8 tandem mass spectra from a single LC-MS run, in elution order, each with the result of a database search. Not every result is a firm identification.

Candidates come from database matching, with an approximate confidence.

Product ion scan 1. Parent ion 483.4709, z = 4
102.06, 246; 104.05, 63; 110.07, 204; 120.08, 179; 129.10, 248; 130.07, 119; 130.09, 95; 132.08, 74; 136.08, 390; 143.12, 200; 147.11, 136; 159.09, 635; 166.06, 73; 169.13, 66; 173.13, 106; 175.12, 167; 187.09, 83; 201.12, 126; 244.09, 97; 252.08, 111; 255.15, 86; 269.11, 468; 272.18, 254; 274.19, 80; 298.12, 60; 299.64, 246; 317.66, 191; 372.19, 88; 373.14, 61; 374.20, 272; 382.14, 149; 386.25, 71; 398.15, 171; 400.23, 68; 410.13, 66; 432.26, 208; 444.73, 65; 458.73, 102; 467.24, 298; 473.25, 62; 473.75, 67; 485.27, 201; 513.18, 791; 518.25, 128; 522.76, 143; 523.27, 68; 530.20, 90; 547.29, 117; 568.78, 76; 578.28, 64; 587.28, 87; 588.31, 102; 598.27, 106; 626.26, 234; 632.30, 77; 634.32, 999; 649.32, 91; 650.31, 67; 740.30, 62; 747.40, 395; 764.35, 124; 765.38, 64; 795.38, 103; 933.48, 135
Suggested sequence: MHEDINEEWISDKT[Formyl]R
Confidence: leaning, 80%
Alternatives: MHEDINEEWISDK[Formyl]TR (doubtful, 10%)
Peak labels for the leading candidate:
634.32 y5+
513.18 b4+
159.09 W immonium
269.11 b2+
747.40 y6+
467.24 y7++
374.20 y6++
102.06 E immonium
626.26 b5+
432.26 y3+
110.07 H immonium
317.66 y5++
398.15 b3+
175.12 y1+
382.14 int HED
522.76 y8-H2O++
933.48 y7+
201.12 int IS
547.29 y4+
598.27 a5+
173.13 int IS-CO
458.73 y7-NH3++
244.09 int NE
587.28 y9-H2O++
104.05 M immonium
740.30 b6+
373.14 int NEE

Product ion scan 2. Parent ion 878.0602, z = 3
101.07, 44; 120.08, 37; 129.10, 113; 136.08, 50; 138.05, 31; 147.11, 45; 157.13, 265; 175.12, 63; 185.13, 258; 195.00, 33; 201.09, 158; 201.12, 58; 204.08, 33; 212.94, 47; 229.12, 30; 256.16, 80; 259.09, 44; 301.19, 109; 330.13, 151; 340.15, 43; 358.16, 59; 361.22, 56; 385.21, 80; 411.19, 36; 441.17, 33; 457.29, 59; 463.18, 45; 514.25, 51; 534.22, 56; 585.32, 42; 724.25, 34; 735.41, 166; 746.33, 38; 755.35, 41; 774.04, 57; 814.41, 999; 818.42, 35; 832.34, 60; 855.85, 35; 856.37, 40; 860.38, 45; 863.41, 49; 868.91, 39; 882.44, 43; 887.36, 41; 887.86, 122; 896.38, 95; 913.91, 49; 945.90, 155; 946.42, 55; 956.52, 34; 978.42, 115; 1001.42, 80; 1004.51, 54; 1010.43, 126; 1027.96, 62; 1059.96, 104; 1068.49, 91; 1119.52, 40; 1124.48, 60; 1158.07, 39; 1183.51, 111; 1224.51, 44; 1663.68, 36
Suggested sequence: ALAEEVEVQDGPND[Dehydrated]DGEM[Oxidation]FMRPGK
Confidence: tentative, 40%
Alternatives: ALAEEVEVQDGPND[Dehydrated]DGEMFM[Oxidation]RPGK (doubtful, 30%); ALAEEVEVQD[Dehydrated]GPNDDGEM[Oxidation]FMRPGK (doubtful, 10%)
Peak labels for the leading candidate:
157.13 a2+
185.13 b2+
201.09 int AE
945.90 y17++
330.13 int AEE
1010.43 y18++
887.86 y16-NH3++
978.42 y18-CH4SO++
129.10 y1-H2O+
1183.51 y10+
301.19 y3+
1059.96 y19++
896.38 y16++
1068.49 y9+
256.16 b3+
1001.42 y18-H2O++
385.21 b4+
1027.96 y19-CH4SO++
832.34 y15++
1124.48 y20++
358.16 int EEV
457.29 y4+
201.12 int EV-CO
514.25 b5+
913.91 y17-CH4SO++
147.11 y1+
101.07 Q immonium
1224.51 y22++
882.44 y7+
340.15 int EEV-H2O
887.36 y16-H2O++
1119.52 y10-CH4SO+
746.33 y13++
120.08 F immonium
1663.68 y15+
229.12 int EV

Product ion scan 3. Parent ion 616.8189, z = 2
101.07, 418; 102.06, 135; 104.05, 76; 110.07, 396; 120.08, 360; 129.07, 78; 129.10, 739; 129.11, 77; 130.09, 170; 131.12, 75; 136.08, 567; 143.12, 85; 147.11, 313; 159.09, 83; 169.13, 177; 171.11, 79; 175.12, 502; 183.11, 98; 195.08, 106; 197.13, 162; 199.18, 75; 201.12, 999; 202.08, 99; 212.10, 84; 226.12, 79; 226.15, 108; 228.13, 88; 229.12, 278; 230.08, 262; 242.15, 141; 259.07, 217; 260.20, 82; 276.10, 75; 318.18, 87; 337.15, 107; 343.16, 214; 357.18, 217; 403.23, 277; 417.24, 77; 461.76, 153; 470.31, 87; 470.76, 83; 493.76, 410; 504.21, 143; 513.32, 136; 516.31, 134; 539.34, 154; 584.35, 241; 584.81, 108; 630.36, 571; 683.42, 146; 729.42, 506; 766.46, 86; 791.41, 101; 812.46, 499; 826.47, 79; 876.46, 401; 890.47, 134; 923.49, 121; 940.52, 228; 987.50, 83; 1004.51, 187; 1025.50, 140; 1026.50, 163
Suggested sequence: DLQM[Oxidation]VNIS[Formyl]LR
Confidence: fairly confident, 90%
Alternatives: none close
Peak labels:
201.12 a2+
630.36 y5+
729.42 y6+
175.12 y1+
812.46 y7-CH4SO+
101.07 Q immonium
493.76 y8-H2O++
876.46 y7+
229.12 b2+
403.23 y3+
940.52 y8-CH4SO+
357.18 b3+
343.16 int NIS[Formyl]
1004.51 y8+
504.21 b4+
516.31 y4+
987.50 y8-NH3+
129.11 R immonium
104.05 M immonium

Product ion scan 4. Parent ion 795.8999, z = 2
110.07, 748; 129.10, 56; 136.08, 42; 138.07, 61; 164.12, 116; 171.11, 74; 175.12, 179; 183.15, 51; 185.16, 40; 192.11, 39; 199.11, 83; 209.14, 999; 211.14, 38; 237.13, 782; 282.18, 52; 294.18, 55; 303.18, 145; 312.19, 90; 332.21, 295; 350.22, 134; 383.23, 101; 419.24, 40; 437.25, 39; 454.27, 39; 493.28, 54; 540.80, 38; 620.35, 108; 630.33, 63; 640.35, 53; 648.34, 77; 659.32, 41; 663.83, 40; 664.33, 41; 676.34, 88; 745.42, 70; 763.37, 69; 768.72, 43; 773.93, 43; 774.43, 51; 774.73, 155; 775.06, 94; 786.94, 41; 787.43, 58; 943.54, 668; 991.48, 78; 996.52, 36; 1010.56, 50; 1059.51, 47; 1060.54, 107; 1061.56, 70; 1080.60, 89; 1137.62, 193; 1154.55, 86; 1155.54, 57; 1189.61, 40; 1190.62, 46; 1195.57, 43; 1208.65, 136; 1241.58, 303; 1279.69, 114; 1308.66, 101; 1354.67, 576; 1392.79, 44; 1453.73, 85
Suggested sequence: HVISYS[Formyl]LSPFEQR
Confidence: fairly confident, 85%
Alternatives: none close
Peak labels:
209.14 a2+
237.13 b2+
110.07 H immonium
1354.67 y11+
1241.58 y10+
332.21 b3-H2O+
175.12 y1+
303.18 y2+
350.22 b3+
676.34 y5+
1154.55 y9+
1453.73 y12+
991.48 y8+
763.37 y6+
136.08 Y immonium
659.32 y5-NH3+
419.24 b4-H2O+
437.25 b4+

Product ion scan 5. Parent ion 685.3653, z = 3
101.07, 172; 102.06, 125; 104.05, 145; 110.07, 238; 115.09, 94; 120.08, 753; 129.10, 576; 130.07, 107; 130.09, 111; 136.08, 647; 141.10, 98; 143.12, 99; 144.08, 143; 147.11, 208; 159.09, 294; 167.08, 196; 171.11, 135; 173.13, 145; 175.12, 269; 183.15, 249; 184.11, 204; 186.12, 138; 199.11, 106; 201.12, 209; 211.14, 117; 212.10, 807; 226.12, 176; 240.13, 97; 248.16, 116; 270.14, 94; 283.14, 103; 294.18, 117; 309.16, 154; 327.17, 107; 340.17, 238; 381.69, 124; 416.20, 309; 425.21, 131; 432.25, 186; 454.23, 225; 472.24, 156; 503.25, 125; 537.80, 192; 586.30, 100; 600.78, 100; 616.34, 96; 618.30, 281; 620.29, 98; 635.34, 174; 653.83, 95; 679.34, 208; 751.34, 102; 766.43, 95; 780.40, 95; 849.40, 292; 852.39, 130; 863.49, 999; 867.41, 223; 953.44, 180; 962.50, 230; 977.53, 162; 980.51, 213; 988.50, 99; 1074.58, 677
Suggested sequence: TPAPSPQTSLPNPIT[Formyl]YLTK
Confidence: leaning, 80%
Alternatives: none close
Peak labels:
863.49 y7+
1074.58 y9+
136.08 Y immonium
129.10 y1-H2O+
849.40 b9-H2O+
962.50 b10-H2O+
454.23 b5+
867.41 b9+
980.51 b10+
679.34 b7+
147.11 y1+
537.80 y9++
432.25 y7++
635.34 y5-H2O+
101.07 Q immonium
977.53 y8+
309.16 int PNP
171.11 a2+
503.25 int PIT[Formyl]Y
248.16 y2+
130.09 y1-NH3+
327.17 int PQT
199.11 b2+
780.40 b8+
766.43 y6+
270.14 b3+

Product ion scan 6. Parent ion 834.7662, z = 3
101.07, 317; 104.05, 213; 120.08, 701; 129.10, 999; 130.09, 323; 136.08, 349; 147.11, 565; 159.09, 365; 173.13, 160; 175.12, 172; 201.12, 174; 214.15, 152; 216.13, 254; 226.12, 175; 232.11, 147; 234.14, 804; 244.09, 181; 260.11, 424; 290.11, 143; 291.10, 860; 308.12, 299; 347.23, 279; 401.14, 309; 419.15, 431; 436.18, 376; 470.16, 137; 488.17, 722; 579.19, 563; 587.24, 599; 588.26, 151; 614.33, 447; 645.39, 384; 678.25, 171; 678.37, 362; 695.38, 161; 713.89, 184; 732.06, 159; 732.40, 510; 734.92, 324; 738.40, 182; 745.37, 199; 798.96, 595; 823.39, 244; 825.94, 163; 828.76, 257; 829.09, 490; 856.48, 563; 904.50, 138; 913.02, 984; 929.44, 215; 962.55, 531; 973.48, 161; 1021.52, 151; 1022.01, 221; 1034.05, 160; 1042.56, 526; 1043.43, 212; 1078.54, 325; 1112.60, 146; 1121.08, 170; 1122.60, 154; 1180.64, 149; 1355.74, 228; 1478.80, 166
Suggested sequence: [Formyl]-FDQC[Carbamidomethyl]VLDKLGWVRPDLGQLSK
Confidence: leaning, 80%
Alternatives: none close
Peak labels:
129.10 y1-H2O+
913.02 y16++
291.10 b2+
234.14 y2+
120.08 F immonium
798.96 y14++
147.11 y1+
579.19 b4+
856.48 y15++
962.55 y17++
1042.56 y18++
829.09 precursor-NH3+++
419.15 b3+
260.11 int C[Carbamidomethyl]V
645.39 y6+
159.09 W immonium
678.37 y12++
1078.54 b18++
734.92 y13++
130.09 y1-NH3+
101.07 Q immonium
401.14 b3-H2O+
347.23 y3+
828.76 precursor-H2O+++
216.13 y2-H2O+
1355.74 y12+
929.44 b15++
745.37 b12++
244.09 int DQ
201.12 int LS
678.25 b5+
695.38 y18+++
173.13 int LS-CO
1034.05 y18-NH3++
232.11 int C[Carbamidomethyl]V-CO
904.50 y16-NH3++

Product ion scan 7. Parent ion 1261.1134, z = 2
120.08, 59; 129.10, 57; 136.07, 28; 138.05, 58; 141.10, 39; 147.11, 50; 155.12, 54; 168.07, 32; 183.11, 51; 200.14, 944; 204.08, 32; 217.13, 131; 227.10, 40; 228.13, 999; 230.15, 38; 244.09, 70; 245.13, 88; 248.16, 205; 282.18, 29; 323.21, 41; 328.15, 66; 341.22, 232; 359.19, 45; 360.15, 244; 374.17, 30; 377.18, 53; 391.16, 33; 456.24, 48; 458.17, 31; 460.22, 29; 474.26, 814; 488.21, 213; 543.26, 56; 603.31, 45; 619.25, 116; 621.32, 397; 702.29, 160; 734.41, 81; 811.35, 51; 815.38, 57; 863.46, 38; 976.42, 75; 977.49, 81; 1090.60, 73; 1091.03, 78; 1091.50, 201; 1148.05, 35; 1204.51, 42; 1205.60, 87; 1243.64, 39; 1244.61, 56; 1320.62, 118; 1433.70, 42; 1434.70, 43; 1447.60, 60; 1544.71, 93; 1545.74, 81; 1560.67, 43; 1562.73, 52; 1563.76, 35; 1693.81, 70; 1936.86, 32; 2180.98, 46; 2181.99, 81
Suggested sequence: NIIPFDQMT[Formyl]IDDLNEIFPETK
Confidence: fairly confident, 90%
Alternatives: none close
Peak labels:
228.13 b2+
200.14 a2+
474.26 y4+
621.32 y5+
360.15 int PFD
341.22 b3+
488.21 int PFDQ
248.16 y2+
217.13 int PF-CO
1320.62 y11+
619.25 int PFDQM
1544.71 b13+
245.13 int PF
1205.60 y10+
734.41 y6+
977.49 y8+
1545.74 y13-NH3+
2181.99 y18+ isotope
1091.03 y18++
1693.81 y14+
244.09 int DQ
328.15 int PET
120.08 F immonium
129.10 y1-H2O+
1562.73 y13+
147.11 y1+
456.24 y4-H2O+
2180.98 y18+
359.19 y3-H2O+
603.31 y10++
1434.70 y12+ isotope
1433.70 y12+
323.21 b3-H2O+
227.10 int PE
863.46 y7+
230.15 y2-H2O+
391.16 int FDQ
1936.86 y16+
374.17 int MT[Formyl]I

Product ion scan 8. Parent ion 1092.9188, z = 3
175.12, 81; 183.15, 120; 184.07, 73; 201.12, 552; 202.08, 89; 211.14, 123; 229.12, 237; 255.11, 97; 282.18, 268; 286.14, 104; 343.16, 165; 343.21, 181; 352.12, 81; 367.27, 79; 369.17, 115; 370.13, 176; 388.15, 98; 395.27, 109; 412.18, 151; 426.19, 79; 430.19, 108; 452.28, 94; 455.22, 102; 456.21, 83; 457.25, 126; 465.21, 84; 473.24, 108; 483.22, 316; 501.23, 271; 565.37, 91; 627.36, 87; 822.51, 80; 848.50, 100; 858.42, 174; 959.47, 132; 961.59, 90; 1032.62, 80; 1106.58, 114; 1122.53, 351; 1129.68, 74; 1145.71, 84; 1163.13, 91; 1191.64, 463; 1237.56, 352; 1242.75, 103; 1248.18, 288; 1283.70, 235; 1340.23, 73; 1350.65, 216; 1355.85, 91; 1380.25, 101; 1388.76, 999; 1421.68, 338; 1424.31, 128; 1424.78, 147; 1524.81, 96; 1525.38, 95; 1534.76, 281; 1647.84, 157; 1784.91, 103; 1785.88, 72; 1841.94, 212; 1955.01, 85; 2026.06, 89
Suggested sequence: DLGGSAPLAIGLSVALGHLLAIDYTGC[Propionamide]GINPAR
Confidence: leaning, 75%
Alternatives: none close
Peak labels:
1388.76 y27++
201.12 a2+
1191.64 y23++
1237.56 y11+
1122.53 y10+
1421.68 y13+
483.22 b6-H2O+
1248.18 y24++
1534.76 y14+
501.23 b6+
282.18 int APL
229.12 b2+
1283.70 y25++
1350.65 y12+
1841.94 y17+
343.21 y3+
858.42 y8+
343.16 b4+
1647.84 y15+
412.18 b5-H2O+
959.47 y9+
457.25 y4+
211.14 int PL
183.15 int PL-CO
1106.58 y21++
395.27 int PLAI
473.24 a6+
430.19 b5+
286.14 b3+
1784.91 y16+
1380.25 y27-NH3++
1524.81 y31++
452.28 int PLAIG
565.37 int PLAIGL
1163.13 y22++
2026.06 y19+
202.08 int GGS
627.36 y6+
1955.01 y18+
175.12 y1+
184.07 int GGS-H2O
1340.23 y26++

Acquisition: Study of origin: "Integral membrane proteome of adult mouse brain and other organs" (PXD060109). The biological material was derived from Mus musculus. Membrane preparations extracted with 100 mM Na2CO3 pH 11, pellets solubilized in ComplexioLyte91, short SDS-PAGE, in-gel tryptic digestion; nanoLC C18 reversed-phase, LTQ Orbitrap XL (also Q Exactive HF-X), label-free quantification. Recorded for this sample: genotype: wild type; material: heart; extract: integral membrane fraction (carbonate-extracted); time: adult. The enzyme used for digestion was trypsin.